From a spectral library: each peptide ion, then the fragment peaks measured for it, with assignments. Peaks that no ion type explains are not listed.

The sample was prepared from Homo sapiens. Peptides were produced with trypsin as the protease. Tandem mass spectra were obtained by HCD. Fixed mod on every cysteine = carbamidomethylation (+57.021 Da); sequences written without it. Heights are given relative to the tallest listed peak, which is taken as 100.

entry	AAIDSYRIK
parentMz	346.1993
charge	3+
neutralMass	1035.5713
M/Z	relative abundance	label
115.087	75.7	a2
129.103	41.7	y1-H2O
130.087	28.8	y1-NH3
136.076	13.4	imm(Y)
143.082	29.7	b2
147.113	33.4	y1
157.134	82.5	int AI-CO
175.072	8.1	int DS-CO
185.056	4.0	int DS-H2O
185.129	16.8	int AI
201.124	18.5	int ID-CO
203.067	3.1	int DS
229.119	17.4	int ID
260.198	6.6	y2
290.186	2.7	y4++
300.157	2.6	int AID
333.701	22.5	y5++
382.209	4.5	y6-H2O++
391.215	24.2	y6++
399.274	2.6	y3-NH3
407.203	6.7	int SYR
416.300	8.7	y3
438.752	2.5	y7-H2O++
447.757	11.0	y7++
483.276	3.9	y8++
520.290	2.5	int SYRI
522.232	11.3	int DSYR
562.338	2.4	y4-NH3
579.363	16.0	y4
648.386	3.2	y5-H2O
649.372	5.5	y5-NH3
666.395	58.4	y5
763.412	10.9	y6-H2O
764.402	11.8	y6-NH3
781.423	100.0	y6
END
Confidence: very strong, 99%

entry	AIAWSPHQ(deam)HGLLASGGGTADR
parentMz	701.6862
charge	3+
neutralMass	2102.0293
M/Z	relative abundance	label
157.133	100.0	a2
159.091	37.1	imm(W)
175.119	28.9	y1
185.128	68.9	b2
230.128	6.7	int AW-CO
235.118	13.3	int PH
256.165	29.7	b3
258.123	15.2	int AW
543.758	11.5	b10++
576.272	18.7	y6
600.303	23.4	b11++
633.294	51.6	y7
656.840	5.0	b12++
720.325	84.2	y8
739.364	41.0	y15++
787.887	60.7	y16++
791.362	80.0	y9
822.400	13.4	y17-H2O++
831.402	47.2	y17++
904.440	32.7	y10
915.436	5.9	y18-H2O++
924.446	41.1	y18++
951.451	13.1	y19-NH3++
959.959	98.0	y19++
1074.551	25.6	y12
1199.590	14.6	b11
1211.615	28.8	y13
END
Confidence: very strong, 99%

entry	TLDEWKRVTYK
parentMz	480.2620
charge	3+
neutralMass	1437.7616
M/Z	relative abundance	label
129.103	17.4	y1-H2O
130.087	7.9	y1-NH3
136.076	2.9	imm(Y)
147.113	12.8	y1
159.092	14.2	imm(W)
173.130	1.5	int VT-CO
187.145	100.0	a2
201.125	5.2	int VT
215.140	7.1	b2
217.083	3.1	int DE-CO
245.078	1.8	int DE
292.167	1.5	y2-H2O
310.177	7.5	y2
330.169	1.3	b3
333.703	1.7	y5++
411.227	2.3	y3
446.579	1.7	y10+++
446.916	1.7	y10+++ isotope
474.259	2.5	prec-H2O+++
490.789	17.8	y7++
546.307	11.5	y8-H2O++
555.312	12.7	y8++
603.818	13.7	y9-H2O++
604.318	14.8	y9-H2O++ isotope
612.824	89.1	y9++
648.379	2.0	y5-H2O
660.362	6.2	y10-H2O++
660.855	3.0	y10-NH3++
666.396	5.7	y5
669.367	31.0	y10++
794.491	11.3	y6
980.570	6.0	y7
END
Confidence: very strong, 99%

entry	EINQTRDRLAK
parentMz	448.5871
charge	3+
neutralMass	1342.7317
M/Z	relative abundance	label
101.072	5.9	imm(Q)
102.056	12.7	a1
129.103	50.5	y1-H2O
130.087	29.1	y1-NH3
147.113	33.7	y1
200.139	4.4	y2-H2O
201.124	5.4	y2-NH3
215.140	32.1	a2
218.151	6.5	y2
225.124	7.2	b2-H2O
339.167	7.4	b3-H2O
367.878	4.8	y9+++
421.749	4.7	y7-NH3++
430.261	19.5	y7++
442.582	45.5	prec-H2O+++
485.286	7.5	y8-H2O++
485.778	19.8	y8-NH3++
494.291	21.4	y8++
498.256	7.1	b8-H2O++
542.306	12.6	y9-H2O++
542.801	31.8	y9-NH3++
551.312	100.0	y9++
590.317	12.0	b10-H2O++
599.326	19.1	b10++
607.856	10.6	y10++
END
Confidence: very strong, 99%